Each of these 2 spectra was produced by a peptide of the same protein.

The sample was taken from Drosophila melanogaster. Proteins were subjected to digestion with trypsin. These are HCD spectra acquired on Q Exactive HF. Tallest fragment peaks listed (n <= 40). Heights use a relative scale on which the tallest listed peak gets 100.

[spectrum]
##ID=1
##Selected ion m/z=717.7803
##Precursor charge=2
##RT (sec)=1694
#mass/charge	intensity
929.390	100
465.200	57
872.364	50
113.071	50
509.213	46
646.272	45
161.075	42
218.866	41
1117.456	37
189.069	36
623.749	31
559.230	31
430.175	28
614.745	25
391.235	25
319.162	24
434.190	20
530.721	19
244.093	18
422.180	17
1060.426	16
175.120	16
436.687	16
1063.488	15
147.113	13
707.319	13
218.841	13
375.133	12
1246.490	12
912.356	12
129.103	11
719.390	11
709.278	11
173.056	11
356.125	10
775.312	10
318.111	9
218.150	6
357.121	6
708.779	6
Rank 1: GMEGMGPEHSSC[+57.0215]R
Confidence: near certain
Alternative assignments: none in contention
Labelled peaks: [(929.390, "y8"), (465.200, "y8 2+"), (872.364, "y7"), (509.213, "y4"), (646.272, "y5"), (161.075, "a2"), (1117.456, "y10"), (189.069, "b2"), (623.749, "y11 2+"), (559.230, "y10 2+"), (614.745, "y11-H2O 2+"), (530.721, "y9 2+"), (422.180, "y3"), (1060.426, "y9"), (175.120, "y1"), (436.687, "y7 2+"), (375.133, "b4"), (1246.490, "y11"), (912.356, "y8-NH3"), (709.278, "parent-NH3 2+"), (775.312, "y6"), (318.111, "b3"), (357.121, "b4-H2O"), (708.779, "parent-H2O 2+")]

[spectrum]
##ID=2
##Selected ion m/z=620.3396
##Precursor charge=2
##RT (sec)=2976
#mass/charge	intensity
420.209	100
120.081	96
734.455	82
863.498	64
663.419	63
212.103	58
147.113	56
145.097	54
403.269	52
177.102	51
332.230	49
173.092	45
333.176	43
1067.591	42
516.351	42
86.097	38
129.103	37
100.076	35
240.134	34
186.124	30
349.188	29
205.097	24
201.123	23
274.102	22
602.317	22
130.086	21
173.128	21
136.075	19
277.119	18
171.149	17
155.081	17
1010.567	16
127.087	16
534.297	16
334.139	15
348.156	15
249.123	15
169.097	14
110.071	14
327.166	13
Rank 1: ATGFEAFLAK[+57.0215]K
Confidence: very likely
Alternative assignments: none in contention
Labelled peaks: [(120.081, "imm(F)"), (734.455, "y6"), (863.498, "y7"), (663.419, "y5"), (212.103, "b3-H2O"), (147.113, "y1"), (145.097, "a2"), (403.269, "y3"), (177.102, "int(GF-CO)"), (332.230, "y2"), (173.092, "b2"), (1067.591, "y9"), (516.351, "y4"), (86.097, "imm(L/I)"), (129.103, "y1-H2O"), (205.097, "int(GF)"), (130.086, "y1-NH3"), (277.119, "int(FE)"), (155.081, "b2-H2O"), (1010.567, "y8"), (534.297, "y9 2+"), (334.139, "int(GFE)"), (348.156, "int(FEA)"), (249.123, "int(FE-CO)")]

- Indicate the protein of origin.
  2-oxoglutarate dehydrogenase, mitochondrial (Ogdh1, A8JNU6).

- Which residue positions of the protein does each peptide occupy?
  ATGFEAFLAKK (256-266), GMEGMGPEHSSCR (775-787).

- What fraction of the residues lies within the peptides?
  A total of 24 of 1105 residues (2%).